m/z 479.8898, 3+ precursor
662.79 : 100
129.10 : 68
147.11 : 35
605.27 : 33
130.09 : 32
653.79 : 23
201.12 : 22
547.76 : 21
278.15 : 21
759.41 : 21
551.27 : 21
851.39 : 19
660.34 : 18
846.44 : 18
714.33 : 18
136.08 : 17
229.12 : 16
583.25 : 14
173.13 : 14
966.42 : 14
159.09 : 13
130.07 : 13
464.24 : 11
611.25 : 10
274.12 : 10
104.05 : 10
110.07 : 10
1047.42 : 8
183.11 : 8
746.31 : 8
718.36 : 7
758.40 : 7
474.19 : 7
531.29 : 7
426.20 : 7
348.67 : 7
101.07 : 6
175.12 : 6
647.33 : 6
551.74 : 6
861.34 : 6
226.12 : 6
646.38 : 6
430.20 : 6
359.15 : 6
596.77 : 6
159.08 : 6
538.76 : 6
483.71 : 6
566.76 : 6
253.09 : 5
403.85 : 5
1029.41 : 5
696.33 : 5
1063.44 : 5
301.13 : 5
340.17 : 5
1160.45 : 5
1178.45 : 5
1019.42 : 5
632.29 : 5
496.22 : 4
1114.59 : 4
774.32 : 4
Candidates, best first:
- LDDKDHYSWMK 99%
PTMs: none | Calculated monoisotopic mass: 1436.6395 Da | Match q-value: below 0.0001 | Measured neutral mass: 1436.648 Da | Residues whose order the peaks leave open: none
Annotated peaks: 662.79 y10 2+ | 129.10 y1-H2O | 147.11 y1 | 605.27 y9 2+ | 130.09 y1-NH3 | 653.79 y10-H2O 2+ | 201.12 a2 | 547.76 y8 2+ | 278.15 y2 | 551.27 y4 | 851.39 y6 | 714.33 y5 | 136.08 imm(Y) | 229.12 b2 | 966.42 y7 | 159.09 imm(W) | 464.24 y3 | 274.12 int. SW | 104.05 imm(M) | 110.07 imm(H) | 474.19 int. DDKD | 426.20 y6 2+ | 596.77 y9-NH3 2+ | 538.76 y8-H2O 2+ | 483.71 y7 2+ | 253.09 int. DH | 403.85 y9 3+ | 301.13 int. HY | 496.22 int. DKDH

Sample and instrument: The peptides come from proteins digested with trypsin. Instrument used: Orbitrap Exploris 480. Fragmentation used: HCD.